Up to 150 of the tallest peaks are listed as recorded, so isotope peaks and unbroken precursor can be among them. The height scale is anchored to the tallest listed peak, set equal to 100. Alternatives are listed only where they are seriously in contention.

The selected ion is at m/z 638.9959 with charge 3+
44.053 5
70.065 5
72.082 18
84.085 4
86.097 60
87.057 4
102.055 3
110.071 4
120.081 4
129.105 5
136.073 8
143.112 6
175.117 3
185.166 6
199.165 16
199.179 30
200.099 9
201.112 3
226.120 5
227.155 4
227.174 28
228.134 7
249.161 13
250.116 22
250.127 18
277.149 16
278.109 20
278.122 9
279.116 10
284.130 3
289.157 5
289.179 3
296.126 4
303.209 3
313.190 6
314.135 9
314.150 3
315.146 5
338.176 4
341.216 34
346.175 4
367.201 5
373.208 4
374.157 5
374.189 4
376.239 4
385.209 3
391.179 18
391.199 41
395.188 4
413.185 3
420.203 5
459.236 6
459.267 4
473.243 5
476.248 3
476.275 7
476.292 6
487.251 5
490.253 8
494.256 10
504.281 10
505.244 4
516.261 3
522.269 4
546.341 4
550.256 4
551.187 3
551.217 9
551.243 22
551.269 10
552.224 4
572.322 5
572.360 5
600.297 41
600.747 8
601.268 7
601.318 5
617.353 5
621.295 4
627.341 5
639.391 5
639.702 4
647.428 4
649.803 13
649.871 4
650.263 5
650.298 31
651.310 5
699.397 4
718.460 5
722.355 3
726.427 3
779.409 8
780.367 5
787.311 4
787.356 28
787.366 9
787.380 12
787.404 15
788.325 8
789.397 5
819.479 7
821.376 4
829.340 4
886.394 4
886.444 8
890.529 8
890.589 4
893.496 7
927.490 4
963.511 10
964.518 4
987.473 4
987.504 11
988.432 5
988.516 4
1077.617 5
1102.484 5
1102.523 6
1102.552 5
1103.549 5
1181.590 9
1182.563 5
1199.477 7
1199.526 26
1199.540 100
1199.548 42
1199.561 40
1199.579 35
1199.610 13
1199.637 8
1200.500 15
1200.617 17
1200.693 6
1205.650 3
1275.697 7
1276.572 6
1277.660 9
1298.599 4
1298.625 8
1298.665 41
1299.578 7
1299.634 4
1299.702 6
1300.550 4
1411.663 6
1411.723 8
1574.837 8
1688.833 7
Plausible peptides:
* LLNYIVPDTVHVMMGGR 0.99
Modifications: none; Monoisotopic mass: 1913.9856 Da; Explained intensity: 37%; Bond coverage: 14 of 16; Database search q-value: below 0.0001; Protein match: Iron-regulated ABC transporter ATPase subunit SufC (Lreu_0891, A5VJY0); Protein positions: 213-229; Organism: Limosilactobacillus reuteri; Measured neutral mass: 1913.966 Da
Labelled peaks:
ion	m/z
Imm-P	70.065
Imm-V	72.082
Imm-L/I	86.097
Imm-N	87.057
Imm-H	110.071
Imm-Y	136.073
y1	175.117
a2	199.179
b2	227.174
y3	289.157
internal-PDT-H2O	296.126
internal-PDT	314.135
internal-TVH	338.176
b3	341.216
internal-LNY	391.199
y4	420.203
a4	476.292
b4-NH3	487.251
y9^2	494.256
b4	504.281
internal-PDTVH	550.256
y5	551.243
y11^2	600.297
b5	617.353
y12^2	649.803
y6	650.298
y6 M+1	651.310
b6-NH3	699.397
y14-NH3^2	779.409
y7	787.366
y8	886.444
y9	987.504
y9 M+1	988.516
y10	1102.523
y11-H2O	1181.590
y11-NH3	1182.563
y11	1199.561
y12	1298.625
y12 M+1	1299.634
y13	1411.723
y14	1574.837
y15	1688.833

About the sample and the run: The sample: organism: Lactobacillus reuteri; strain: ATCC 23272; material: cell pellet; time: 60 h growth; medium: MRS broth, anaerobic. The digestion used trypsin. MS used: TripleTOF 5600.